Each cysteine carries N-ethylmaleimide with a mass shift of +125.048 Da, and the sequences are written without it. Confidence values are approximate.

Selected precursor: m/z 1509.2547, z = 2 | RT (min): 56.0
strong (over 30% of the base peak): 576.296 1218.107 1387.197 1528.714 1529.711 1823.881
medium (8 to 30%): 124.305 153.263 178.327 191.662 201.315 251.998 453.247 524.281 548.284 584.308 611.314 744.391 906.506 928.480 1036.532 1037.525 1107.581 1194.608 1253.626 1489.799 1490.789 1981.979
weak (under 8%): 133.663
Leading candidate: ASSPVAAPQQVASPVVPEAESSPSPAPSASSK, 90%
Chemical formula: C129H209N35O48
Theoretical neutral mass: 3016.4989 Da
Error: -1.4 ppm
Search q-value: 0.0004
Source protein: BY PROTMAP: gi|472585966|gb|EMS23508.1| GYF domain containing protein [Rhodosporidium toruloides NP11] gi|647395636|emb|CDR37217.1| RHTO0S02e12134g1_1 [Rhodosporidium toruloides] (FGENESH: predicted gene_5.163, A0A0K3CDT5)
Position in protein: 806-837
Taxon: Rhodotorula toruloides
Order not fixed by the main ion series: A1-A7, P8-V11, P14-V16, P17-S22, P23-S24, P25-A26, P27-K32
Fragment annotation: 576.296: y6+ | 744.391: y8+ | 928.480: y10+ | 1528.714: y16+ | 1823.881: y19+ | 1981.979: y21+ | 584.308: b7+ | 1036.532: b11+ | 1107.581: b12+ | 1194.608: b13+ | 1489.799: b16+ | 453.247: int PQQV | 524.281: int PQQVA | 611.314: int PQQVAS | 1529.711: y16+ isotope

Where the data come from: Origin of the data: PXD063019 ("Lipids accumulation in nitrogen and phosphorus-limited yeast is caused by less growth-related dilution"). Organisms in this study: Yarrowia lipolytica and Rhodotorula toruloides. Experimental condition: strain: IFO0880; material: cells; method: label-free data-dependent acquisition, Orbitrap Fusion Lumos. Peptides were produced with trypsin as the protease. The data were collected using HCD fragmentation.